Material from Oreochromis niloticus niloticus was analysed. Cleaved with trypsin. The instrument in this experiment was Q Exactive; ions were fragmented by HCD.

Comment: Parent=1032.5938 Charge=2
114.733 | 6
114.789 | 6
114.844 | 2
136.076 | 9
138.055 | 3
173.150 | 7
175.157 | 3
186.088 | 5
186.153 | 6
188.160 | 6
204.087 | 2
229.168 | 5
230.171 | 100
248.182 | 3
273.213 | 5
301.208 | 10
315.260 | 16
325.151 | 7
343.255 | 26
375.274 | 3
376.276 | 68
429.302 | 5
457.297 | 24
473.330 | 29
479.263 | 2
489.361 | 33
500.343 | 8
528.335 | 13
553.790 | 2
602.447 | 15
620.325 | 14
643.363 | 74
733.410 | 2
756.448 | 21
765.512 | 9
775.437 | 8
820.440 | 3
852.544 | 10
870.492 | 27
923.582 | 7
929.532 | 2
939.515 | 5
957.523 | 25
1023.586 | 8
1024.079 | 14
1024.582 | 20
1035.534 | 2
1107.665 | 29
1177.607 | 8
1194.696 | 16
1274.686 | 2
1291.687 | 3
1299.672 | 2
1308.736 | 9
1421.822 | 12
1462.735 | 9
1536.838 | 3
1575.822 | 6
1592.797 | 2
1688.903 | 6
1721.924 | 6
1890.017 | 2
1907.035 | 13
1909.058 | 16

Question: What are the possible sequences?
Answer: (tmt)-LNADINSPSASYILK(tmt)
Match confidence: 99%

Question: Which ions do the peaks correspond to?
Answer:
136.076: imm(Y)
186.088: int(NA)
230.171: whole tag
315.260: a1
343.255: b1
376.276: y1
429.302: a2
457.297: b2
489.361: y2
500.343: a3
528.335: b3
602.447: y3
643.363: b4
756.448: b5
765.512: y4
852.544: y5
870.492: b6
923.582: y6
929.532: a7
939.515: b7-H2O
957.523: b7
1023.586: precursor-H2O²⁺
1024.079: precursor-NH3²⁺
1024.582: precursor-NH3²⁺ 13C
1107.665: y8
1194.696: y9
1299.672: b11
1308.736: y10
1421.822: y11
1462.735: b12
1536.838: y12
1575.822: b13
1688.903: b14
1721.924: y14
Another precursor seems to contribute: (tmt)-AFGDLSTNAAIMGNPK(tmt), 2+, precursor 1033.06. Ions: y2 473.330, b4 620.325, b5 733.410, y5 775.437, b6 820.440, b8 1035.534, b10 1177.607, b14 1592.797